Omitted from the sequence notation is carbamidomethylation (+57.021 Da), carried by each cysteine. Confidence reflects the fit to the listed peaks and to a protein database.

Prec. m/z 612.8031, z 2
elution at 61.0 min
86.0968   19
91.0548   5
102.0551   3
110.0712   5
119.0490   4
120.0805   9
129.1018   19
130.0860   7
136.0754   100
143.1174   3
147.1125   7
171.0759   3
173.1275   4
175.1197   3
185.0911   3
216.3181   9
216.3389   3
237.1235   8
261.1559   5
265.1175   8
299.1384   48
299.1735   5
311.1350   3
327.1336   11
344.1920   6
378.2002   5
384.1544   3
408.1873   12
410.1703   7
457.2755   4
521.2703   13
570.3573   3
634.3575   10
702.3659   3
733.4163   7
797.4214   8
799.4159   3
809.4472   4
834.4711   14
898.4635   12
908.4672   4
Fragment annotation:
y1 +K: 147.1125
y2 +N: 261.1559
y3 +M[+15.9949]: 408.1873
y4 +I: 521.2703
y5 +L: 634.3575
y6 +Y: 797.4214
y7 +T: 898.4635
b2 +YY: 327.1336
y1-H2O: 129.1018
y1-NH3: 130.0860
y3-CH4SO: 344.1920
y4-CH4SO: 457.2755
y5-CH4SO: 570.3573
y7-CH4SO: 834.4711
b3-H2O: 410.1703
a2: 299.1384
int. YT-CO: 237.1235
int. YT: 265.1175
int. TYL: 378.2002
imm(L/I): 86.0968
imm(Y): 136.0754
Peptide candidates: {"YYTYLIM[+15.9949]NK": "99%"}
Modified residues: oxidation on M7
Elemental formula: C58H85N11O16S
Precursor mass error: +1.6 ppm
Share of listed intensity explained: 79%
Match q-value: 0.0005
From protein: Complement C3 (C3, P01024)
Species: Homo sapiens
Precursor neutral mass: 1223.592 Da
Residues whose order the peaks leave open: none

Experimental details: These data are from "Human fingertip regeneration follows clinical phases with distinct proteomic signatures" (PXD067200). Taxon: Homo sapiens. Experimental condition: material: wound fluid; clinical group: fingertip amputation wound; treatment: silicone finger cap. Proteolysis was carried out with trypsin. The instrument used was Q Exactive HF.